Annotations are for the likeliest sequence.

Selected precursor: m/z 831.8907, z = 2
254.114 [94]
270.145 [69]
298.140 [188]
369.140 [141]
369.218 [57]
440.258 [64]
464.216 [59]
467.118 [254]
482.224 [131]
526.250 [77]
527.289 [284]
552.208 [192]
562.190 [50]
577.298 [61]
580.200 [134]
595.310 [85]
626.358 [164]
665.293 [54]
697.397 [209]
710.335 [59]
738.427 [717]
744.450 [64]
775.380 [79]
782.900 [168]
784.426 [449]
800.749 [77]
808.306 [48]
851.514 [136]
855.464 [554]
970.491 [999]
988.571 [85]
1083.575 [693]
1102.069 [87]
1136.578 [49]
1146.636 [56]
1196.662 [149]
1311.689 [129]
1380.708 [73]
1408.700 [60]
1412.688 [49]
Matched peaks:
* 369.218 = y(3)
* 440.258 = y(4)
* 527.289 = y(5)
* 626.358 = y(6)
* 697.397 = y(7)
* 784.426 = y(8)
* 855.464 = y(9)
* 970.491 = y(10)
* 1083.575 = y(11)
* 1196.662 = y(12)
* 1311.689 = y(13)
* 467.118 = b(4)
* 580.200 = b(5)
* 808.306 = b(7)
* 1380.708 = y(14)-H2O
* 254.114 = b(3)-H3PO4
* 369.140 = b(4)-H3PO4
* 482.224 = b(5)-H3PO4
* 562.190 = b(5)-H2O
* 595.310 = b(6)-H3PO4
* 710.335 = b(7)-H3PO4
* 552.208 = a(5)
* 782.900 = precursor-H3PO4²⁺
Ranked matches:
1. S(ph)PSDLLDASAVSATSR(+6) | low, 55%
2. SPS(ph)DLLDASAVSATSR(+6) | low, 40%
From protein: Syntaxin-10 (STX10, O60499)
Measured neutral mass: 1661.767 Da

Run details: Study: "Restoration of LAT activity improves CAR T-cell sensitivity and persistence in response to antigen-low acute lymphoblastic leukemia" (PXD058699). The sample comes from Homo sapiens. Conditions of this sample: strain: Jurkat (CD22BBz CAR clone) co-incubated with NALM6; material: cells; time: 15 min co-incubation; extract: phosphopeptides (TiO2 and Fe-NTA enrichment); fraction: high pH fraction 6. The protease used was trypsin. Mass spectrometer Q Exactive HF-X, fragmentation HCD.